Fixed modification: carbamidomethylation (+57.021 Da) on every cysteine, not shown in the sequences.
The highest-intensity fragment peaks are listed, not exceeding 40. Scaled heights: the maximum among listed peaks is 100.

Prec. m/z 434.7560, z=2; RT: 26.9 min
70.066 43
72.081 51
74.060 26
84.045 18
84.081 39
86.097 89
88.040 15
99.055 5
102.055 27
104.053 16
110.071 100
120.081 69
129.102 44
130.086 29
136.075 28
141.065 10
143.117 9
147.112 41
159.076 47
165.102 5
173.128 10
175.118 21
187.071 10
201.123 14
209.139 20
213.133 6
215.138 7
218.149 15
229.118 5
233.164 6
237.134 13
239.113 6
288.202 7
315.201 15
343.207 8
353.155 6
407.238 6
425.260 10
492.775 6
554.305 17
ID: HVAVFPAK
Conf.: secure, 99%
Alternatives: none in contention
Mods: none
Chemical formula: C42H65N11O9
Matched intensity: 56%
Backbone bonds with an ion: 5 of 7
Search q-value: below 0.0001
From protein: Eukaryotic translation initiation factor 5B (eif5b, A0A671U8Y3)
Location: 945-952
Taxon: Sparus aurata
Precursor neutral mass: 867.497 Da
Marked peaks:
| m/z | ion |
|---|---|
| 147.11 | y1 |
| 218.15 | y2 |
| 315.20 | y3 |
| 237.13 | b2 |
| 407.24 | b4 |
| 554.31 | b5 |
| 129.10 | y1-H2O |
| 130.09 | y1-NH3 |
| 201.12 | y2-NH3 |
| 209.14 | a2 |
| 70.07 | imm(P) |
| 72.08 | imm(V) |
| 84.08 | imm(K-NH3) |
| 110.07 | imm(H) |
| 120.08 | imm(F) |

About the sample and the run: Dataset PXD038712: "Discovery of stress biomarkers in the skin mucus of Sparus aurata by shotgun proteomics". Biological source: Sparus aurata. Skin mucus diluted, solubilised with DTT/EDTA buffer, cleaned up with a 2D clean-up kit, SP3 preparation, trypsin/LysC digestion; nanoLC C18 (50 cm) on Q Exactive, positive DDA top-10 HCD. Digestion: trypsin. The mass spectrometer used for acquisition was Q Exactive.